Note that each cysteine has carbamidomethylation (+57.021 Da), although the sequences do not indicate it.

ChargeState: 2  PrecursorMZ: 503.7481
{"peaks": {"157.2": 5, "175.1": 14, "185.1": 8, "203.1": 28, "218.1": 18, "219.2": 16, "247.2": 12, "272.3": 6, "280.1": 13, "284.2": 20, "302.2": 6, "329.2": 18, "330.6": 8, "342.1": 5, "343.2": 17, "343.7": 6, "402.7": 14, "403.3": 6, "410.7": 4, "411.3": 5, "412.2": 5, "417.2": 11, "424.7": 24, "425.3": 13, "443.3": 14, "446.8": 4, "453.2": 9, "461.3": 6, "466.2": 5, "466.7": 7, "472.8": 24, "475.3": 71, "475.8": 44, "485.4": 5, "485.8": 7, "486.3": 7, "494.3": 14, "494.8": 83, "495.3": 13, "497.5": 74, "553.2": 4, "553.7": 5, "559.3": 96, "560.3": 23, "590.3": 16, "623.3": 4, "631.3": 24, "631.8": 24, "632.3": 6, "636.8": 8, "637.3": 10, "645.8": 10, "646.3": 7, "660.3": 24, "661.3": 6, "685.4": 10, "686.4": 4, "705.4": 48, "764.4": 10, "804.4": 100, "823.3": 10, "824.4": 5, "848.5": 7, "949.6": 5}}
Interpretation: TTVDFNGPR (0.99)
Modifications: none | Calculated mass: 1005.4880 Da | Intensity explained: 38% | Backbone bonds with an ion: 7 of 8 | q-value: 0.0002 | From protein: Thioredoxin domain-containing protein (AB1Y20_009091, A0AB34K0E3) | Residues: 128-136 | Species: Prymnesium parvum | Order not shown by the fragments: P8-R9
Assigned peaks:
157.2: y(1)-H2O
175.1: y(1) or a(2)
185.1: b(2)-H2O
203.1: b(2)
272.3: y(2)
284.2: b(3)-H2O
302.2: b(3)
329.2: y(3)
402.7: y(7)++
417.2: b(4)
425.3: y(4)-H2O
443.3: y(4)
453.2: y(8)++
494.8: precursor-H2O++
590.3: y(5)
660.3: b(6)-H2O
705.4: y(6)
804.4: y(7)

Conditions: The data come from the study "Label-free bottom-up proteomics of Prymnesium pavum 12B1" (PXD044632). In terms of species, the sample is from Prymnesium parvum. Experimental condition: strain: 12B1; material: lyophilized cell pellet; extract: tryptic peptides (urea/SDS lysate). The sample was digested using trypsin. Acquired on Orbitrap Fusion with CID. Fragments were measured at unit resolution, so match them within 0.5 m/z.